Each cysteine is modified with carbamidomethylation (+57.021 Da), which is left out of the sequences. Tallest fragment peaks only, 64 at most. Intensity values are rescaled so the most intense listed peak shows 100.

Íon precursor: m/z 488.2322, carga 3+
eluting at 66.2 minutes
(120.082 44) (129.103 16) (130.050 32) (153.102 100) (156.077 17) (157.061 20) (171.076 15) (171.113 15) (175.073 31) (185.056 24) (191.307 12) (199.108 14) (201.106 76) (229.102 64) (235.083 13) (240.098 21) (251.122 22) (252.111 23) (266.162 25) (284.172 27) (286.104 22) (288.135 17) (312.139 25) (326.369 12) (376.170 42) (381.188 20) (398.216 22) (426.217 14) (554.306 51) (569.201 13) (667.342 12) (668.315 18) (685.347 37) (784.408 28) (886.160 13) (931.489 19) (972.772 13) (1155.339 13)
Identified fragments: 284.172 -> y2, 398.216 -> y3, 554.306 -> y5, 685.347 -> y6, 784.408 -> y7, 931.489 -> y8, 129.103 -> y1-H2O, 266.162 -> y2-H2O, 381.188 -> y3-NH3, 668.315 -> y6-NH3, 185.056 -> b2-H2O, 286.104 -> b3-H2O, 175.073 -> a2, 376.170 -> PMF internal, 120.082 -> imm F
Interpretation: DSTPMFVMGVNHK (99%)
Mods: none
Elemental formula: C63H99N17O19S2
Error: +0.2 ppm
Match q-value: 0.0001
Source protein: Glyceraldehyde-3-phosphate dehydrogenase (gapA, B4EXT7)
Residues: 125-137
Neutral mass: 1461.675 Da
Stretches of unproven order: D1-M5, G9-V10, H12-K13

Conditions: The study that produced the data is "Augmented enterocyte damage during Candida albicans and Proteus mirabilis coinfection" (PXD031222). The study's record names Candida albicans and Proteus mirabilis HI4320. Sample conditions: strain: HI4320; medium: KBM cell culture medium; treatment: none (unconditioned medium); time: 5 h. Cleaved with trypsin. Acquired on Q Exactive HF.